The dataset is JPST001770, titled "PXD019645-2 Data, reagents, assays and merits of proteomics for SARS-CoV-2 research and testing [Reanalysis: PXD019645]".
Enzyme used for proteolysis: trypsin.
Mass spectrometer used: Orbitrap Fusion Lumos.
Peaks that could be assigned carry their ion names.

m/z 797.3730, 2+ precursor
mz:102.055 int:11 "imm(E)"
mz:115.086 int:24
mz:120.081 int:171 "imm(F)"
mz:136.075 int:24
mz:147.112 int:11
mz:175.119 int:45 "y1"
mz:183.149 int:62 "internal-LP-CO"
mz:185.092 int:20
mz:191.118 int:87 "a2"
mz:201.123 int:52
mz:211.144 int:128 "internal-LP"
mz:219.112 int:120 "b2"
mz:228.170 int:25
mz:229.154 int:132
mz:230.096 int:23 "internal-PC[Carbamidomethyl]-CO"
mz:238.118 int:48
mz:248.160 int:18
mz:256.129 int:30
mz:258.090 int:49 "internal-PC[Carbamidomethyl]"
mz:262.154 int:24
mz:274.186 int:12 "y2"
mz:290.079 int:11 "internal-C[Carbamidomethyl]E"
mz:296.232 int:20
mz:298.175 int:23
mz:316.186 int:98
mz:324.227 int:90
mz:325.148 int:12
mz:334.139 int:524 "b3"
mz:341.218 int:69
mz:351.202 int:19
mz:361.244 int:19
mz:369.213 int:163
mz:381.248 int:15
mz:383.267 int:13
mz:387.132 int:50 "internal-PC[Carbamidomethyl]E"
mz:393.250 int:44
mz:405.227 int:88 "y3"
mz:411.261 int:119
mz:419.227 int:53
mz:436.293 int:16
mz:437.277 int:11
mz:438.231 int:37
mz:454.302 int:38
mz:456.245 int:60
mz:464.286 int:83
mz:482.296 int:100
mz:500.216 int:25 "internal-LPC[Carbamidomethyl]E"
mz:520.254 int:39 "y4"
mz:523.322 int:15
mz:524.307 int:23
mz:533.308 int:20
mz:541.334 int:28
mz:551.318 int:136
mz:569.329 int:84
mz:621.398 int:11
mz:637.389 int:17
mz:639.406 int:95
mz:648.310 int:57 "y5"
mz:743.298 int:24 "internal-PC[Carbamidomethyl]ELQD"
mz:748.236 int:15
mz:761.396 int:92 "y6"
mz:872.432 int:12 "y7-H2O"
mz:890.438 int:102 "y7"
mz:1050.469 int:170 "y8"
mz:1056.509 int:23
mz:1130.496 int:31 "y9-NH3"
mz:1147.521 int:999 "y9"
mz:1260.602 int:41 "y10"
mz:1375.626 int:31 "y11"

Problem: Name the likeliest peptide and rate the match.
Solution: FADLPC[Carbamidomethyl]ELQDMVR [very high]

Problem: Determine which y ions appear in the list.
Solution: y1, y2, y3, y4, y5, y6, y7, y8, y9, y10 and y11.

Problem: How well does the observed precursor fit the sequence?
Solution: From the calculated m/z, 797.3736, an error of -0.8 ppm follows.